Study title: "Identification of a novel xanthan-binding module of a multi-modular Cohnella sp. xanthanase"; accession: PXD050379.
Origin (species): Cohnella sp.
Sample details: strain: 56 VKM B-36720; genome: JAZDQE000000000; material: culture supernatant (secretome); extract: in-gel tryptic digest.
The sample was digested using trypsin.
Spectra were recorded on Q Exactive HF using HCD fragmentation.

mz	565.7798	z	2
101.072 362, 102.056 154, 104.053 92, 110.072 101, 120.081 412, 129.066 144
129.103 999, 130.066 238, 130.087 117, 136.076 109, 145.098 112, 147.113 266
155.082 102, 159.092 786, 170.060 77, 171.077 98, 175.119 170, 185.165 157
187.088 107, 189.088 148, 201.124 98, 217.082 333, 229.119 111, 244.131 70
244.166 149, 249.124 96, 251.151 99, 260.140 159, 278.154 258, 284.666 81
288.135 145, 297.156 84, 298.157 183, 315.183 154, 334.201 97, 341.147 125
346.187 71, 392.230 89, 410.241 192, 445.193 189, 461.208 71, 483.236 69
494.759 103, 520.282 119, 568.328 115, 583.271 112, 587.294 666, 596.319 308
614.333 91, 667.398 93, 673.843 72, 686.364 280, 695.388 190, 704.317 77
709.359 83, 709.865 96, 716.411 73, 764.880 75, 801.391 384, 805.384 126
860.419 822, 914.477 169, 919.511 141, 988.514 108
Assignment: TDIDVPWER
Match confidence: very high, 98%
Calculated monoisotopic mass: 1129.5404 Da; Protein match: S-adenosylmethionine synthase (metK, A0ABT6TUT0); Location: 380-388; Neutral mass: 1129.545 Da; Order not fixed by the main ion series: T1-D2, P6-E8
What each peak is: 102.056: imm(E) | 159.092: imm(W) | 175.119: y1 | 189.088: a2 | 217.082: b2 | 445.193: b4 | 587.294: y4 | 686.364: y5 | 801.391: y6 | 914.477: y7
Likely interfering peptide: EGKIWVQAATWKPGADIEMK (4+), giving 147.113: y1 | 278.154: y2 | 520.282: y4 | 614.333: b5 | 860.419: y8 | 988.514: y9